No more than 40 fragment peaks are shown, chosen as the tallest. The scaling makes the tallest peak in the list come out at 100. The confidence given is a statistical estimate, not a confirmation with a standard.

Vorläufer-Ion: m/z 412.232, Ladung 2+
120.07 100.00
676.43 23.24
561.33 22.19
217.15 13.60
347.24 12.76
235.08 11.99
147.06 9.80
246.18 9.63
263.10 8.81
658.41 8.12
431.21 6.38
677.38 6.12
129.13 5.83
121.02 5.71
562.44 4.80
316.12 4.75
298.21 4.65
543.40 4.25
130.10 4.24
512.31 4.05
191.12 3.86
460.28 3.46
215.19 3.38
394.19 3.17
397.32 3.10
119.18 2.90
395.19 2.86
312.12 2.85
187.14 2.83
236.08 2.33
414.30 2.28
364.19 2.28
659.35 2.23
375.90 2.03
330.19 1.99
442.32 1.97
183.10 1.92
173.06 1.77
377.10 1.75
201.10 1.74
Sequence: FDTLTVK
Assignment confidence: 0.99
Mods: none
Molecular formula: C38H62N8O12
Monoisotopic mass: 822.4487 Da
Matched intensity: 43%
Cleavages seen: 6 of 6
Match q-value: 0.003
Source protein: SLH domain-containing protein (Ccel_3398, B8I1Q1)
Position in protein: 187-193
Protein's organism: Ruminiclostridium cellulolyticum
Neutral mass: 822.449 Da
Peptide ends: one end was not made by the enzyme
Stretches of unproven order: none
What each peak is:
676.43 y6
561.33 y5
347.24 y3
235.08 a2
147.06 y1
246.18 y2
263.10 b2
658.41 y6-H2O
677.38 b6
129.13 y1-H2O
562.44 y5 13C
543.40 y5-H2O
460.28 y4
364.19 b3
330.19 y3-NH3
442.32 y4-H2O

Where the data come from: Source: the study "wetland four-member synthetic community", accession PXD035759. Sample details: organism: Ruminiclostridium cellulolyticum + Desulfovibrio vulgaris + Methanospirillum hungatei + Methanosaeta concilii; strain: H10 + Hildenborough + JF-1 + GP6; material: cells (quad-culture cell pellet); medium: modified VM medium with 10 g/L cellulose. Protease used: trypsin. Instrument: LTQ Orbitrap Elite, HCD. Low-resolution MS/MS; allow 0.5 m/z on fragment masses.